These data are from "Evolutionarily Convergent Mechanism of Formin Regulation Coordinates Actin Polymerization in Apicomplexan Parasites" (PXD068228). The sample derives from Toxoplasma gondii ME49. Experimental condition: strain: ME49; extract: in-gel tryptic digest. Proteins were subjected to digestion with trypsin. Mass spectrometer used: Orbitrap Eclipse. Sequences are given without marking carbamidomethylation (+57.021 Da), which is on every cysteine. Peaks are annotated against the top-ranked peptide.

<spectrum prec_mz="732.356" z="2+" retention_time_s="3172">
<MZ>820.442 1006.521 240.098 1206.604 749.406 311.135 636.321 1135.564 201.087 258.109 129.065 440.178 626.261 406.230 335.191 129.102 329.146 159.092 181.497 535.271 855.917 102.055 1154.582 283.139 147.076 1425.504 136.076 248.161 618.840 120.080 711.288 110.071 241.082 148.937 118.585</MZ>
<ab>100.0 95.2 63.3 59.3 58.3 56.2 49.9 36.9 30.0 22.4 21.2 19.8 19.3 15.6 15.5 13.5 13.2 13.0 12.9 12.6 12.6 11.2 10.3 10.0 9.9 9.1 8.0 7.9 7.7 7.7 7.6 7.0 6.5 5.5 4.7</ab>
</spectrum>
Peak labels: 248.161 y2 +TK, 335.191 y3 +S, 406.230 y4 +A, 535.271 y5 +E, 636.321 y6 +T, 749.406 y7 +L, 820.442 y8 +A, 1006.521 y9 +W, 1135.564 y10 +E, 1206.604 y11 +A, 258.109 b2 +EQ, 329.146 b3 +A, 129.102 y1-H2O, 240.098 b2-H2O, 241.082 b2-NH3, 311.135 b3-H2O, 440.178 b4-H2O, 626.261 b5-H2O, 102.055 a1, 201.087 int AE, 159.092 imm(W)
Proposed peptide: EQAEWALTEASTK
ID confidence: high
Competing matches: none
Mods: none
Molecular formula: C63H98N16O24
Backbone bonds with an ion: 10 of 12
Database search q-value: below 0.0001
Organism: Toxoplasma gondii
Precursor neutral mass: 1462.697 Da
Order not shown by the fragments: E1-Q2, T12-K13